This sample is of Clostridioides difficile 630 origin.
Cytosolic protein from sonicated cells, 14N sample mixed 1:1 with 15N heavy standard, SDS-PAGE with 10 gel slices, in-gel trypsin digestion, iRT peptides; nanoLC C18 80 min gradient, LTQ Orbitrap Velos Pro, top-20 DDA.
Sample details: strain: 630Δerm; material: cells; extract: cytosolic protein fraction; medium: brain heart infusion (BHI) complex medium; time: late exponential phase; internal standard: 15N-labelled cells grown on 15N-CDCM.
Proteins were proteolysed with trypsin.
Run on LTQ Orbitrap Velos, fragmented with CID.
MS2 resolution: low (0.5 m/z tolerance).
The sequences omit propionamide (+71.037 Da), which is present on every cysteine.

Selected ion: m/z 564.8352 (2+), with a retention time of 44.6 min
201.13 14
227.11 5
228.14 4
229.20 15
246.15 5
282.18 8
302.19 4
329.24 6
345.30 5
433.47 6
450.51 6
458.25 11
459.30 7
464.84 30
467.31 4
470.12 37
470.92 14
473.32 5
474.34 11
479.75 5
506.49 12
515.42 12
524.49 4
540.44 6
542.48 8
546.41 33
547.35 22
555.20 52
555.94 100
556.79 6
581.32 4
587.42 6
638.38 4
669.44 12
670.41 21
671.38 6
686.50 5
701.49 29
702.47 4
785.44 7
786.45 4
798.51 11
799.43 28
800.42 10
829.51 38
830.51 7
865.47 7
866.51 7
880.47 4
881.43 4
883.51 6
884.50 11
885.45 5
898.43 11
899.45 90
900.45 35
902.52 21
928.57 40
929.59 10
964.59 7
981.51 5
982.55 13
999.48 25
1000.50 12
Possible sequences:
* VTVQNLEVVK	secure, 99%
Mods: none; Molecular formula: C50H89N13O16; Precursor error: +0.7 ppm; Bond coverage: 9 of 9; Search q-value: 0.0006; Protein: Large ribosomal subunit protein uL3 (rplC, Q18CG0); Neutral mass: 1127.656 Da; Order not fixed by the main ion series: none
Peak assignments:
mz,ion
246.15,y2
345.30,y3
474.34,y4
587.42,y5
701.49,y6
829.51,y7
928.57,y8
464.84,y8 2+
515.42,y9 2+
201.13,b2
883.51,b8
982.55,b9
229.20,y2-NH3
506.49,y9-H2O 2+
282.18,b3-H2O
638.38,b6-NH3
865.47,b8-H2O
964.59,b9-H2O
555.94,prec-H2O 2+
702.47,y6 M+1
830.51,y7 M+1
929.59,y8 M+1